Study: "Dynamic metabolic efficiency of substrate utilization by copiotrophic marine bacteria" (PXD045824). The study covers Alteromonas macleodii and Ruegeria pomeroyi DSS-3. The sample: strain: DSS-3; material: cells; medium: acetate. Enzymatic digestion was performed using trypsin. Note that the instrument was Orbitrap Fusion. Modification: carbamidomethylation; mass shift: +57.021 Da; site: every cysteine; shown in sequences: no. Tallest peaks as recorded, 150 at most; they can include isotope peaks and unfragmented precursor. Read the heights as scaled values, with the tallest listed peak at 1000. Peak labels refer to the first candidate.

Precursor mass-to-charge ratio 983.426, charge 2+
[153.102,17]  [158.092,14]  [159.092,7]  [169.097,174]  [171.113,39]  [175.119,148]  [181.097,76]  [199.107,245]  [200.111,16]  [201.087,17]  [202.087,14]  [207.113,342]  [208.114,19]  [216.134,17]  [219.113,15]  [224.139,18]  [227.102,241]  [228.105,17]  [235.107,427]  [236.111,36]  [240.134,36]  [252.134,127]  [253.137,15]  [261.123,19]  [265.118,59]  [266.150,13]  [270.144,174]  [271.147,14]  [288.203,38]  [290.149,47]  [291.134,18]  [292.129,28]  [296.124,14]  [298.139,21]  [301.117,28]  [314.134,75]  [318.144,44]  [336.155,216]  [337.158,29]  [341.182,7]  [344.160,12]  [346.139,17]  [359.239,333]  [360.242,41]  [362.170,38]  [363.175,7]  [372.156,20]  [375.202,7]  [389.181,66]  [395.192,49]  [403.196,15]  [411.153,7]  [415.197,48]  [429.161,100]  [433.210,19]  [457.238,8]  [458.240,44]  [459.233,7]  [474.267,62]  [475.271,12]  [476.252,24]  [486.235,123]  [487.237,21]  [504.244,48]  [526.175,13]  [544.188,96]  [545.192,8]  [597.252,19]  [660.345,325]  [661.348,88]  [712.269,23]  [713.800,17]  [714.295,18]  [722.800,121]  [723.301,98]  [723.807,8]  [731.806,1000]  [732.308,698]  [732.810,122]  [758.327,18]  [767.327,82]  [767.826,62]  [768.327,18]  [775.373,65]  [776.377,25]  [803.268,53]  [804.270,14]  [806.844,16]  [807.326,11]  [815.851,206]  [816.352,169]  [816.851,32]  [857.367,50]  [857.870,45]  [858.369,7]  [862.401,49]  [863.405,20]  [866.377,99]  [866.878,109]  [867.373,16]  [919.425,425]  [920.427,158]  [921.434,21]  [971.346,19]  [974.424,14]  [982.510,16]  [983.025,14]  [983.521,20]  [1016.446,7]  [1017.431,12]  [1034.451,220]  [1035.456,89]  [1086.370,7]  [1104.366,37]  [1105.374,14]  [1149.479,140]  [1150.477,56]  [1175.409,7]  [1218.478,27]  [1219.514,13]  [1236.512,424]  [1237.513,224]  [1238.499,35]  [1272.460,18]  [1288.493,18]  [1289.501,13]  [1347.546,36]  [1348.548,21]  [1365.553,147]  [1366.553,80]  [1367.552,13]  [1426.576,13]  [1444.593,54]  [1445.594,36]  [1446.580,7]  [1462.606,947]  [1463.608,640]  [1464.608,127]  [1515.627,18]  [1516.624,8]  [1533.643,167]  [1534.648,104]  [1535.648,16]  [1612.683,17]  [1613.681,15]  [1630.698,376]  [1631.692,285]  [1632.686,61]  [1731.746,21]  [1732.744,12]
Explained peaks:
- 175.119: y1
- 288.203: y2
- 359.239: y3
- 474.267: y4
- 660.345: y5
- 775.373: y6
- 862.401: y7
- 919.425: y8
- 1034.451: y9
- 1149.479: y10
- 1236.512: y11
- 1365.553: y12
- 1462.606: y13
- 731.806: y13^2+
- 1533.643: y14
- 767.327: y14^2+
- 1630.698: y15
- 815.851: y15^2+
- 1731.746: y16
- 866.377: y16^2+
- 235.107: b2
- 336.155: b3
- 433.210: b4
- 504.244: b5
- 158.092: y1-NH3
- 457.238: y4-NH3
- 1016.446: y9-H2O
- 1017.431: y9-NH3
- 1347.546: y12-H2O
- 1444.593: y13-H2O
- 722.800: y13-H2O^2+
- 1515.627: y14-H2O
- 758.327: y14-H2O^2+
- 1612.683: y15-H2O
- 806.844: y15-H2O^2+
- 857.367: y16-H2O^2+
- 318.144: b3-H2O
- 415.197: b4-H2O
- 486.235: b5-H2O
- 1288.493: b13-H2O
- 207.113: a2
- 476.252: a5
- 974.424: parent-H2O^2+
- 169.097: int(PA)
- 171.113: int(TP-CO)
- 181.097: int(TP-H2O)
- 199.107: int(TP)
- 227.102: int(PE)
- 252.134: int(TPA-H2O)
- 265.118: int(YT)
- 266.150: int(PAP)
- 270.144: int(TPA)
- 296.124: int(PES-H2O)
- 298.139: int(APE)
- 314.134: int(PES)
- 344.160: int(YTP-H2O)
- 362.170: int(YTP)
- 395.192: int(PAPE)
- 429.161: int(PESD)
- 544.188: int(PESDD)
- 597.252: int(PAPESD)
- 159.092: Imm-W
- 200.111: int(TP) 13C
- 208.114: a2 13C
- 228.105: int(PE) 13C
- 236.111: b2 13C
- 253.137: int(TPA-H2O) 13C
- 271.147: int(TPA) 13C
- 337.158: b3 13C
- 360.242: y3 13C
- 363.175: int(YTP) 13C
- 475.271: y4 13C
- 487.237: b5-H2O 13C
- 545.192: int(PESDD) 13C
- 661.348: y5 13C
- 723.301: y13-H2O^2+ 13C
- 723.807: y13-H2O^2+ 13C2
- 732.308: y13^2+ 13C
- 732.810: y13^2+ 13C2
- 767.826: y14^2+ 13C
- 768.327: y14^2+ 13C2
- 776.377: y6 13C
- 816.352: y15^2+ 13C
- 816.851: y15^2+ 13C2
- 857.870: y16-H2O^2+ 13C
- 858.369: y16-H2O^2+ 13C2
- 863.405: y7 13C
- 866.878: y16^2+ 13C
- 867.373: y16^2+ 13C2
- 920.427: y8 13C
- 921.434: y8 13C2
- 1035.456: y9 13C
- 1150.477: y10 13C
- 1237.513: y11 13C
- 1289.501: b13-H2O 13C
- 1348.548: y12-H2O 13C
- 1366.553: y12 13C
- 1367.552: y12 13C2
- 1445.594: y13-H2O 13C
- 1463.608: y13 13C
- 1464.608: y13 13C2
- 1516.624: y14-H2O 13C
- 1534.648: y14 13C
- 1535.648: y14 13C2
- 1613.681: y15-H2O 13C
- 1631.692: y15 13C
- 1632.686: y15 13C2
- 1732.744: y16 13C
Candidate: AYTPAPESDDGSDWDAIR (confidence 0.99)
Modified residues: none
Formula: C84H120N22O33
Backbone bonds with an ion: 16 of 17
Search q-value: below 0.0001
Measured neutral mass: 1964.837 Da
Residues the ladder does not order: A1-Y2